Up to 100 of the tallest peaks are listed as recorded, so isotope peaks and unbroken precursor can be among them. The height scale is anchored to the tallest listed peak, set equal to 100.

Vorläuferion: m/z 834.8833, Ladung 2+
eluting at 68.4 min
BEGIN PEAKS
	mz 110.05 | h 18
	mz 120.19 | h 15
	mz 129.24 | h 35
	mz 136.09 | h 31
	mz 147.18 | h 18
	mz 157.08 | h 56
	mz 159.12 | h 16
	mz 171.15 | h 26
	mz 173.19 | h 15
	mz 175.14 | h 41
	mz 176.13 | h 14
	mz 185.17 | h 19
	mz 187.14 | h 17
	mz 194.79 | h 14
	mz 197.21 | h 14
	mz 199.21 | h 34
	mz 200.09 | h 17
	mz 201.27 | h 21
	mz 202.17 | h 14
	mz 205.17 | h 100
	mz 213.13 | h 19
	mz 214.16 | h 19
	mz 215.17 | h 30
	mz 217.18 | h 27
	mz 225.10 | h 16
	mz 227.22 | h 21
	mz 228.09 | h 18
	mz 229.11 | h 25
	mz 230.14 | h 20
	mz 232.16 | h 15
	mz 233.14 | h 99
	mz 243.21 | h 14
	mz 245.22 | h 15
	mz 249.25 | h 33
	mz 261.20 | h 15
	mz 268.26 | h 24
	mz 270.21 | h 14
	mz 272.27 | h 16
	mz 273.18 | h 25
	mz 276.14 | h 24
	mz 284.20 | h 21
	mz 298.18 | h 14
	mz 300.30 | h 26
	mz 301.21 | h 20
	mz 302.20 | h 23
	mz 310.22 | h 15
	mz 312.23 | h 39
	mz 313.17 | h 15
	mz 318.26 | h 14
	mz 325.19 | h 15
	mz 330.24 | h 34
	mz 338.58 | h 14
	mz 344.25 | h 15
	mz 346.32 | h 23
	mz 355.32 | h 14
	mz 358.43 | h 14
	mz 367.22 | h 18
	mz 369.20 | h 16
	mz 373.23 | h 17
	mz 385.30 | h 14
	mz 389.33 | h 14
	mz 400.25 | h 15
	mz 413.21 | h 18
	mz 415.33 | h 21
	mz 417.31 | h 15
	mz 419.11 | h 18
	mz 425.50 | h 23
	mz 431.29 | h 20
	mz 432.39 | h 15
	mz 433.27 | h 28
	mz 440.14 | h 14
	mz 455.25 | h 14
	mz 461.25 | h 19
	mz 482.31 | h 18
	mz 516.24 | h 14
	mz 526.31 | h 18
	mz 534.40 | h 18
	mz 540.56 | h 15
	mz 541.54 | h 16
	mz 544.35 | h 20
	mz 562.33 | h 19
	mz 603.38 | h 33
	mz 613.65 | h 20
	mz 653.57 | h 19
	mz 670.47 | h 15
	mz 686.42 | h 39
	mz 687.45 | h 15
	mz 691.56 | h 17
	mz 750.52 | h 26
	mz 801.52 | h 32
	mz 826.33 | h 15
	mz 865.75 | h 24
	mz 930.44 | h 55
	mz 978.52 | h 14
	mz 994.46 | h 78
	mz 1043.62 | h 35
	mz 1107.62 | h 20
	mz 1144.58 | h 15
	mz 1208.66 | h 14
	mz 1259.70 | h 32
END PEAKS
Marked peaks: {"205.17": "a2", "233.14": "b2", "994.46": "y9", "157.08": "y1-H2O", "175.14": "y1", "603.38": "y6", "215.17": "b2-H2O", "433.27": "y4 or a4", "750.52": "y7", "346.32": "b3", "302.20": "y3-NH3", "544.35": "b5-H2O", "1107.62": "y10", "461.25": "b4", "562.33": "b5", "232.16": "y2", "1208.66": "y11", "318.26": "a3"}
Call: TMIDTIEDM[Oxidation]GINSGR, near certain
Mods: oxidation on M9; Molecular formula: C66H113N19O27S2; Error: +1.5 ppm; Cleavages seen: 9 of 14; Measured neutral mass: 1667.752 Da

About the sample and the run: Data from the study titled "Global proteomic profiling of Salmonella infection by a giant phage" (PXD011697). Sample origin: Salmonella phage SPN3US. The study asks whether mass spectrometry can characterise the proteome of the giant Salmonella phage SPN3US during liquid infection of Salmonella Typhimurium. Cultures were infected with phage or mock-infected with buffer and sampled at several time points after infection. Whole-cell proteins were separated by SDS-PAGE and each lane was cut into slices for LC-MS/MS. The protease here was trypsin. Spectrometer: Orbitrap Fusion Lumos. Expect fragment mass errors of up to 0.5 m/z.